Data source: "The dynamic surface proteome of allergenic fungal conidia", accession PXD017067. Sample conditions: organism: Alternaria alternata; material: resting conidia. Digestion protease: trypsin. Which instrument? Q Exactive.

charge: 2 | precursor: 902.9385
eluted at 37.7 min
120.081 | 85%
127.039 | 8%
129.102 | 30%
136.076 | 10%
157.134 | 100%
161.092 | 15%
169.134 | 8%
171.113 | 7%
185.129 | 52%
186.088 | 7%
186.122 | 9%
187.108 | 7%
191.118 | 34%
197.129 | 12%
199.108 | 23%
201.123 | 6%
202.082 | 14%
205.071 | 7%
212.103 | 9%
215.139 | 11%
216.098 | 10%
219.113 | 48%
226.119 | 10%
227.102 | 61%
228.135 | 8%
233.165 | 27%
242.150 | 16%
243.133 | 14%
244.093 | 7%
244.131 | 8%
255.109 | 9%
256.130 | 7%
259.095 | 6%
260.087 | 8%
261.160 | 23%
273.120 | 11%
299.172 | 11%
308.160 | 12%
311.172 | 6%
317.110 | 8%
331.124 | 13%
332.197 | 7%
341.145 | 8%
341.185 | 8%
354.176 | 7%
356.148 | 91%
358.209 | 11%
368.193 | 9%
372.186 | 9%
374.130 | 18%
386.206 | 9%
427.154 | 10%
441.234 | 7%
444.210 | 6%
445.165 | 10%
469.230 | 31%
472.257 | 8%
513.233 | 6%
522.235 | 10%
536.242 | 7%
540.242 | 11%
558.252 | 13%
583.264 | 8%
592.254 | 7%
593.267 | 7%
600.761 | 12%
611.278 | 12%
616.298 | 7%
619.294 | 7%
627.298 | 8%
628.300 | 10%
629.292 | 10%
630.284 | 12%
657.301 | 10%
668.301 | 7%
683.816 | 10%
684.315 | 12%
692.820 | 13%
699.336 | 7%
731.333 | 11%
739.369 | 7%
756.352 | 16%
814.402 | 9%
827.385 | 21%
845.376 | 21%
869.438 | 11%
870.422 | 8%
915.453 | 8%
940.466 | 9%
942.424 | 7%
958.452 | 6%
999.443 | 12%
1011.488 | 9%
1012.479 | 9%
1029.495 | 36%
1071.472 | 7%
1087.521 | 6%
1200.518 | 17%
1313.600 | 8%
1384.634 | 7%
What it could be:
* ALGGSGDAGKTNPEELFAA [99%]
Chemical formula: C77H121N21O29
Calculated mass: 1803.8639 Da
Precursor error: -0.8 ppm
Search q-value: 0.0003
Termini: one end was not made by the enzyme
Order taken from the database: A1-L2, G6-D7, G9-K10, P13-E14
Matched peaks: a2 157.134 | int. PEE 356.148 | imm(F) 120.081 | b2 185.129 | b12 1029.495 | int. PEEL 469.230 | b3 242.150 | y2 161.092 | int. GGS 202.082 | b7 558.252 | int. SGDA 331.124 | b15^2+ 692.820 | y3 308.160 | b8-18 611.278 | b15-18^2+ iso1 684.315 | a5 358.209 | b4 299.172 | b7-18 540.242 | b8 629.292 | b14^2+ 628.300 | b15-18^2+ 683.816 | b5 386.206 | int. DAGK 372.186 | b10 814.402 | b12-18 1011.488 | b5-18 368.193 | int. NPE 341.145 | b11 915.453 | int. SGD 260.087 | int. GSGD 317.110 | int. LGG 228.135 | b15 1384.634 | int. PEELF 616.298 | b9-18 668.301 | b14-18^2+ 619.294 | int. LFA 332.197 | int. GDA 244.093